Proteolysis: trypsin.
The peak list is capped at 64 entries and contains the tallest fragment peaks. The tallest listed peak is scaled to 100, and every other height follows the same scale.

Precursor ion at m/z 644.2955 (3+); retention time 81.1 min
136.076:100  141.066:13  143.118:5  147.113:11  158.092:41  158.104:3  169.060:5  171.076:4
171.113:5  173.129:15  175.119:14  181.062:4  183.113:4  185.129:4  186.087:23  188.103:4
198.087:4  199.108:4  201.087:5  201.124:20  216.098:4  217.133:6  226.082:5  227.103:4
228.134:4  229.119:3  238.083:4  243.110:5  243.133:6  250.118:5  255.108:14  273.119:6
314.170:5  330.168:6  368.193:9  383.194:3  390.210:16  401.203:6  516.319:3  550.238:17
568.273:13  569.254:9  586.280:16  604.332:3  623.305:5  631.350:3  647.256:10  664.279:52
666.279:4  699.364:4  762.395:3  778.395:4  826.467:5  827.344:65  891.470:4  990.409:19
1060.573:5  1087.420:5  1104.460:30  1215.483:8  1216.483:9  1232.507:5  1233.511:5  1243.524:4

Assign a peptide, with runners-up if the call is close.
{"NASLEAIQNYYNC[Carbamidomethyl]SQR": 0.99}

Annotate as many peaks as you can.
136.076: Y immonium, 158.092: a2, 169.060: b2-NH3, 173.129: int(SL-CO), 175.119: y1, 183.113: int(SL-H2O), 185.129: int(AI), 186.087: b2, 188.103: int(SQ-CO), 198.087: int(SQ-H2O), 201.087: int(EA), 201.124: int(SL), 216.098: int(SQ), 243.110: int(QN), 243.133: int(LE), 255.108: b3-H2O, 273.119: b3, 314.170: int(LEA), 330.168: int(SLE), 368.193: b4-H2O, 390.210: y3, 401.203: int(ASLE), 550.238: y4, 568.273: b6-H2O, 569.254: b6-NH3, 586.280: b6, 647.256: y5-NH3, 664.279: y5, 699.364: b7, 827.344: y6, 990.409: y7, 1087.420: y8-NH3, 1104.460: y8, 1215.483: y9-NH3, 1216.483: y9-NH3 13C, 1232.507: y9, 1233.511: y9 13C

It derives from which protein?
Pyridoxal phosphate homeostasis protein (F7218_05900, A0A7K1P0Z5, Helicobacter pylori), residues 36 to 51 (other genes whose proteins hold it: 2).

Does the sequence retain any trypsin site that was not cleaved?
No, none.